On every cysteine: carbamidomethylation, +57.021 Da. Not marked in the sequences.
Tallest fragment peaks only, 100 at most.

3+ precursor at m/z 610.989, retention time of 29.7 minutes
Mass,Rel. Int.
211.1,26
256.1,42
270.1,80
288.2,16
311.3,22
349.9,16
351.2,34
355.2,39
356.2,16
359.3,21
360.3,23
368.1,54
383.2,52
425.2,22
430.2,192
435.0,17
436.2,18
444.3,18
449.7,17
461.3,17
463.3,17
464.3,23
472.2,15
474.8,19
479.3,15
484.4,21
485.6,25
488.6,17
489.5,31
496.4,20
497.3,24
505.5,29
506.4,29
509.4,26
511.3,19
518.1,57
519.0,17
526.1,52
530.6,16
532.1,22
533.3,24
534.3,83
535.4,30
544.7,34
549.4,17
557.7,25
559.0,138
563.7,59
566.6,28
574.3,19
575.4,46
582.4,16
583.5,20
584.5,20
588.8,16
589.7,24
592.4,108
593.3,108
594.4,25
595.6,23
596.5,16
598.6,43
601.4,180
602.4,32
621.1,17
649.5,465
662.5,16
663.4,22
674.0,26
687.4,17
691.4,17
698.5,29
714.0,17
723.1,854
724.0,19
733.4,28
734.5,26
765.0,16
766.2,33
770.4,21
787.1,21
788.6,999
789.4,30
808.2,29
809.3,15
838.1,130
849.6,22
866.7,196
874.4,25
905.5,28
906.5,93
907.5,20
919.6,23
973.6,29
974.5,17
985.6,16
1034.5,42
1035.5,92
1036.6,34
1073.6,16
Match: VGVMFGNPETTPGGRALK [0.99]
Calculated monoisotopic mass: 1829.9458 Da; Intensity explained: 52%; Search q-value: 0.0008; Organism: Bacillus subtilis; Precursor neutral mass: 1829.945 Da; Residues the ladder does not order: G6-T11, G13-K18
Marked peaks: y(15)^2+ at 788.6, y(14)^2+ at 723.1, y(13)^2+ at 649.5, y(17)^2+ at 866.7, y(6) at 601.4, y(16)^2+ at 838.1, b(5) at 534.3, b(3) at 256.1, y(6) iso1 at 602.4, b(5) iso1 at 535.4, y(7) at 698.5

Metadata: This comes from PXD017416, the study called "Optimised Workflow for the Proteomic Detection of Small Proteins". Organism: Bacillus subtilis subsp. subtilis str. 168. Peptides were produced with trypsin as the protease. Fragmented by CID. MS2 resolution: low (0.5 m/z tolerance).